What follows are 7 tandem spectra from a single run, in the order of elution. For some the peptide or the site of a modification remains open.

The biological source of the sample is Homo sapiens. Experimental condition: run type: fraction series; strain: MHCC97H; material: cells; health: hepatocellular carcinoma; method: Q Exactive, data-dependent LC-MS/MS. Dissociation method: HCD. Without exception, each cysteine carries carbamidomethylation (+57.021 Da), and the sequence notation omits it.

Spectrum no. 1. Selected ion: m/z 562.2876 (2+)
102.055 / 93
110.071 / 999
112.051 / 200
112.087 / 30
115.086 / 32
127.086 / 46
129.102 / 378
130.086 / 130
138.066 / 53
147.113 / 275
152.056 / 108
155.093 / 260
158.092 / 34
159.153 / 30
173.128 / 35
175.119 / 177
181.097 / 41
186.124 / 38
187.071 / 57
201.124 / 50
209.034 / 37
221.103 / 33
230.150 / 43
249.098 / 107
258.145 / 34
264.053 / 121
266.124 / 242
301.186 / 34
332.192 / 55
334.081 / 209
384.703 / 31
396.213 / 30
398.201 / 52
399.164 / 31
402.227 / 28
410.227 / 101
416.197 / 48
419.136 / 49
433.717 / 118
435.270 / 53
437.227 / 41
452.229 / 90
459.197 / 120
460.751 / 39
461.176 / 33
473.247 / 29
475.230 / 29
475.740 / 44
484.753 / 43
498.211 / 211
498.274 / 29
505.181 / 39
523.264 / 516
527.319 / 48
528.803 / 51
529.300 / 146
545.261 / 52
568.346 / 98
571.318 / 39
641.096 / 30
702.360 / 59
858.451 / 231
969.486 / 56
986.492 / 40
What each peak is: 147.113: y1+ +K | 858.451: y7+ | 986.492: y8+ +Q | 266.124: b2+ +HQ | 129.102: y1-H2O+ | 130.086: y1-NH3+ | 258.145: y2-H2O+ | 969.486: y8-NH3+ | 484.753: y8-H2O++ | 249.098: b2-NH3+ | 416.197: b7-NH3++ | 102.055: imm E | 110.071: imm H
Rank 1: HQKIHM(ox)GEK (confidence 60%); else something else (confidence 40%)
Precursor neutral mass: 1122.561 Da

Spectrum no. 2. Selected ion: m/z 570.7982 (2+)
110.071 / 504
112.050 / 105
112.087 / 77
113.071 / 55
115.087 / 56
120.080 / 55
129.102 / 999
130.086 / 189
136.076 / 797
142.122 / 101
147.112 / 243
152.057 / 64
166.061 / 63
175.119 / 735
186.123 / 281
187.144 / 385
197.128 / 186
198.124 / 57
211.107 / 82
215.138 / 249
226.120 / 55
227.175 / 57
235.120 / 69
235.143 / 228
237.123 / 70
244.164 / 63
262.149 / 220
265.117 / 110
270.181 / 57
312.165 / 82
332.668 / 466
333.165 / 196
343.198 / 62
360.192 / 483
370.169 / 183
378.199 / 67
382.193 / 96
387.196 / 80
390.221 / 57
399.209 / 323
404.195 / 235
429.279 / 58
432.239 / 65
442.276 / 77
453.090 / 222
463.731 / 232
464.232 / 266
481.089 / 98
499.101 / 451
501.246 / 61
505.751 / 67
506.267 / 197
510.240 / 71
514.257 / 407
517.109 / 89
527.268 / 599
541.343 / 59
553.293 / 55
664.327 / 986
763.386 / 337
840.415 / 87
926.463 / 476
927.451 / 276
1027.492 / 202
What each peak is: 175.119: y1+ +R | 262.149: y2+ +S | 399.209: y3+ +H | 527.268: y4+ +Q | 664.327: y5+ +H | 332.668: y5++ | 763.386: y6+ +V | 926.463: y7+ +Y | 463.731: y7++ | 1027.492: y8+ +T | 514.257: y8++ | 215.138: b2+ +IT | 378.199: b3+ +Y | 510.240: y4-NH3+ | 505.751: y8-NH3++ | 197.128: b2-H2O+ | 360.192: b3-H2O+ | 187.144: a2+ | 237.123: internal TY-CO | 265.117: internal TY | 501.246: internal TYVH | 110.071: imm H | 112.087: imm R-NH3 | 136.076: imm Y | 464.232: y7++ isotope
Rank 1: ITYVHQHSR (confidence 99%)
Calculated monoisotopic mass: 1139.5836 Da
Intensity explained: 60%
Bond coverage: 8 of 8
Protein: DNA replication licensing factor MCM7 (MCM7, P33993)
Precursor neutral mass: 1139.582 Da

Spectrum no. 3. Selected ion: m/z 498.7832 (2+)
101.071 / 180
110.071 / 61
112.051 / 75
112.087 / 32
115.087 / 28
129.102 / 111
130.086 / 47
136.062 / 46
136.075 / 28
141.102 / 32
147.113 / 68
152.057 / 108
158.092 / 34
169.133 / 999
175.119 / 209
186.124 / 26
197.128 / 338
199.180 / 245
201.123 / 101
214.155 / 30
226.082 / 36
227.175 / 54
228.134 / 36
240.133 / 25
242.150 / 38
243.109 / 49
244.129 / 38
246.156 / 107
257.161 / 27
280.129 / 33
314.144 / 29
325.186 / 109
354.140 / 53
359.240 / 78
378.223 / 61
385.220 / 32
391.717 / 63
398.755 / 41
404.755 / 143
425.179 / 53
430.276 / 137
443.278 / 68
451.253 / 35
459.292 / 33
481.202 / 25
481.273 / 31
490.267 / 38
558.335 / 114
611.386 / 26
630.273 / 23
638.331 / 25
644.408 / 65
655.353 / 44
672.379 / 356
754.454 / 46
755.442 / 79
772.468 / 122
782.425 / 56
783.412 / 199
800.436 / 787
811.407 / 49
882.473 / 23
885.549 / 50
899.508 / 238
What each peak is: 175.119: y1+ +R | 246.156: y2+ +A | 359.240: y3+ +L | 430.276: y4+ +A | 558.335: y5+ +Q | 672.379: y6+ +N | 800.436: y7+ +Q | 899.508: y8+ +V | 197.128: b2+ +PV | 325.186: b3+ +Q | 638.331: b6+ +NQA | 158.092: y1-NH3+ | 655.353: y6-NH3+ | 783.412: y7-NH3+ | 882.473: y8-NH3+ | 169.133: a2+ | 490.267: p-NH3++ | 228.134: internal VQ | 243.109: internal QN | 314.144: internal NQA | 101.071: imm Q | 112.087: imm R-NH3
Rank 1: PVQNQALAR (confidence 99%)
Calculated monoisotopic mass: 995.5512 Da
Intensity explained: 63%
Bond coverage: 8 of 8
Protein: Testin (TES, Q9UGI8)
Precursor neutral mass: 995.552 Da

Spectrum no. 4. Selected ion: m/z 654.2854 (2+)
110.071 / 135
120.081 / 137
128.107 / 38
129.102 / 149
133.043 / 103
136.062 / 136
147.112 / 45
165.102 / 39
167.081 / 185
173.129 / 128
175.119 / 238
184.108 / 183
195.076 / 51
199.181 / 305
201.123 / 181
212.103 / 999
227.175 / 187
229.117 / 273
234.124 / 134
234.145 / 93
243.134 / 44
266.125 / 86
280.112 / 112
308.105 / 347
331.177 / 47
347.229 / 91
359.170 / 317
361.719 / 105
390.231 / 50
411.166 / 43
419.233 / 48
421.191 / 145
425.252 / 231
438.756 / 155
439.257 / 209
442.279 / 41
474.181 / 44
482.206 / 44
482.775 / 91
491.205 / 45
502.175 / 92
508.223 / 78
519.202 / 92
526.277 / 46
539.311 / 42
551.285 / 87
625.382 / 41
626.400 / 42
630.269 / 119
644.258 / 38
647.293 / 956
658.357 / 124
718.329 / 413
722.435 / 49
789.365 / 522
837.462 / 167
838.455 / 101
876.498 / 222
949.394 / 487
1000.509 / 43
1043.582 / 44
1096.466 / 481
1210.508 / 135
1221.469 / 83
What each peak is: 175.119: y1+ +R | 647.293: y5+ | 718.329: y6+ +A | 789.365: y7+ +A | 949.394: y8+ +C | 1096.466: y9+ +F | 1210.508: y10+ +N | 212.103: b2+ +PN | 359.170: b3+ +F | 519.202: b4+ +C | 630.269: y5-NH3+ | 195.076: b2-NH3+ | 502.175: b4-NH3+ | 184.108: a2+ | 331.177: a3+ | 491.205: a4+ | 280.112: internal FC-CO | 308.105: internal FC | 120.081: imm F | 133.043: imm C(cam)
Rank 1: PNFCAAPNCTR (confidence 99%)
Calculated monoisotopic mass: 1306.5547 Da
Intensity explained: 56%
Bond coverage: 7 of 10
Protein: 52 kDa repressor of the inhibitor of the protein kinase (THAP12, O43422)
Precursor neutral mass: 1306.556 Da

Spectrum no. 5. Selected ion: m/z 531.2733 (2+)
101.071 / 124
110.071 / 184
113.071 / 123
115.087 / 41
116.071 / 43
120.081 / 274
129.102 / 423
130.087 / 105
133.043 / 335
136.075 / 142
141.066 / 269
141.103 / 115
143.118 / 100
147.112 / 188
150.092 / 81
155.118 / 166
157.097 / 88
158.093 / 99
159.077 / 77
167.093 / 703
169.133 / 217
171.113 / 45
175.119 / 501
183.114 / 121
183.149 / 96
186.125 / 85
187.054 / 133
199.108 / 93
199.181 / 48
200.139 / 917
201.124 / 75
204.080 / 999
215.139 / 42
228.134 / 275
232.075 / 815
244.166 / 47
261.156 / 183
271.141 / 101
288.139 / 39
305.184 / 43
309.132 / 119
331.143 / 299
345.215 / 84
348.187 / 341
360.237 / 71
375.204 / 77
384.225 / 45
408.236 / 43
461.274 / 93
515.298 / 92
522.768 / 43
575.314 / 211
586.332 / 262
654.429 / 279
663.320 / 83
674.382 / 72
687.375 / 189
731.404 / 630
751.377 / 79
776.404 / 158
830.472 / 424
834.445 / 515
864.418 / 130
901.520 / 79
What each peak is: 147.112: y1+ +K | 261.156: y3+ +GG | 348.187: y4+ +S | 461.274: y5+ +L | 575.314: y6+ +N | 674.382: y7+ +V | 731.404: y8+ +G | 830.472: y9+ +V | 232.075: b2+ +CA | 331.143: b3+ +V | 129.102: y1-H2O+ | 130.087: y1-NH3+ | 186.125: y2-H2O+ | 133.043: a1+ | 204.080: a2+ | 228.134: internal AVG | 271.141: internal GVN | 384.225: internal GVNL
Rank 1: CAVGVNLSGGK (confidence 99%)
Calculated monoisotopic mass: 1060.5335 Da
Intensity explained: 43%
Bond coverage: 8 of 10
Protein: C-Jun-amino-terminal kinase-interacting protein 4 (SPAG9, O60271)
Precursor neutral mass: 1060.532 Da

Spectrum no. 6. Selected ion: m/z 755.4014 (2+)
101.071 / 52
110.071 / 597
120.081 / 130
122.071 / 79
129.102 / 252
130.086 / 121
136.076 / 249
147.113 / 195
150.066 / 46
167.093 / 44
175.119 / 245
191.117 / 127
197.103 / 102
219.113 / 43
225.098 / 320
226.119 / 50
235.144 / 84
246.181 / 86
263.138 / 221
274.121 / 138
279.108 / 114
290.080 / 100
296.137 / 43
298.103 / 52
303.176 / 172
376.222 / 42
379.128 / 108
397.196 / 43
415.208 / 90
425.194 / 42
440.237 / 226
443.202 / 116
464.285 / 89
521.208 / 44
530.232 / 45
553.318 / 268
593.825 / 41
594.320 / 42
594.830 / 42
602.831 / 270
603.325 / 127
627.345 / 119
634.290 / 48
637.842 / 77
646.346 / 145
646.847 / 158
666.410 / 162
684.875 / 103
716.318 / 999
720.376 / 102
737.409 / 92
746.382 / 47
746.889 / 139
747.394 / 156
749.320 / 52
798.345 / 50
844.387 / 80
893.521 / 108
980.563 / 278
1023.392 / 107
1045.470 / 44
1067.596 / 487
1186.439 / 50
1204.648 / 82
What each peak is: 175.119: y1+ +R | 303.176: y2+ +Q | 440.237: y3+ +H | 553.318: y4+ +L | 666.410: y5+ +I | 893.521: y7+ +NL | 980.563: y8+ +S | 1067.596: y9+ +S | 1204.648: y10+ +H | 602.831: y10++ | 646.346: y11++ +S | 219.113: b2+ +AF | 443.202: b4+ +SH | 530.232: b5+ +S | 844.387: b8+ +SNL | 593.825: y10-H2O++ | 594.320: y10-NH3++ | 425.194: b4-H2O+ | 191.117: a2+ | 415.208: a4+ | 746.889: p-NH3++ | 197.103: internal SH-CO | 225.098: internal SH | 101.071: imm Q | 110.071: imm H | 120.081: imm F | 646.847: y11++ isotope | 747.394: p-NH3++ isotope
Rank 1: AFSHSSNLILHQR (confidence 99%)
Calculated monoisotopic mass: 1508.7848 Da
Intensity explained: 53%
Bond coverage: 10 of 12
Protein: Zinc finger protein with KRAB and SCAN domains 1 (ZKSCAN1, P17029)
Precursor neutral mass: 1508.788 Da

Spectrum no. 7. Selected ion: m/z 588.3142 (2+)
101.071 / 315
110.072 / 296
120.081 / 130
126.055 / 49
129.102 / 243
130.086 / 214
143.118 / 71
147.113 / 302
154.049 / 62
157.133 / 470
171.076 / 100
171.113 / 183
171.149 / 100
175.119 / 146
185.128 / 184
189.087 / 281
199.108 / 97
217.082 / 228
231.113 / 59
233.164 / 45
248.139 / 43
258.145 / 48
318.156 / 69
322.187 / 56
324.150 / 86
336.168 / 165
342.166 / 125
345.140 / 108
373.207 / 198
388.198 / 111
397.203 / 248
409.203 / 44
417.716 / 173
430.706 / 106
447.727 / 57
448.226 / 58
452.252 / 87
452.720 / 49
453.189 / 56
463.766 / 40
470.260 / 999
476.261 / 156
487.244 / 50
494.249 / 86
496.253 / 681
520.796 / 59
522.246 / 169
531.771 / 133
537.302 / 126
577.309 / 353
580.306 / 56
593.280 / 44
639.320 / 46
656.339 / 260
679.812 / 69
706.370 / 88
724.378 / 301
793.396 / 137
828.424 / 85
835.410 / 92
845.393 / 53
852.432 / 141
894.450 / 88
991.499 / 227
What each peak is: 147.113: y1+ +K | 373.207: y3+ +PE | 470.260: y4+ +P | 656.339: y5+ +W | 793.396: y6+ +H | 397.203: y6++ | 894.450: y7+ +T | 447.727: y7++ | 991.499: y8+ +P | 496.253: y8++ | 531.771: y9++ +A | 185.128: b2+ +LA | 706.370: b6+ | 129.102: y1-H2O+ | 130.086: y1-NH3+ | 258.145: y2-H2O+ | 452.252: y4-H2O+ | 388.198: y6-H2O++ | 487.244: y8-H2O++ | 157.133: a2+ | 171.113: internal PT-CO | 199.108: internal PT | 318.156: internal PTH-H2O | 336.168: internal PTH | 522.246: internal PTHW | 110.072: imm H | 448.226: y7++ isotope
Rank 1: LAPTHWPPEK (confidence 99%)
Calculated monoisotopic mass: 1174.6135 Da
Intensity explained: 59%
Bond coverage: 8 of 9
Protein: GDP-fucose protein O-fucosyltransferase 1 (POFUT1, Q9H488)
Precursor neutral mass: 1174.614 Da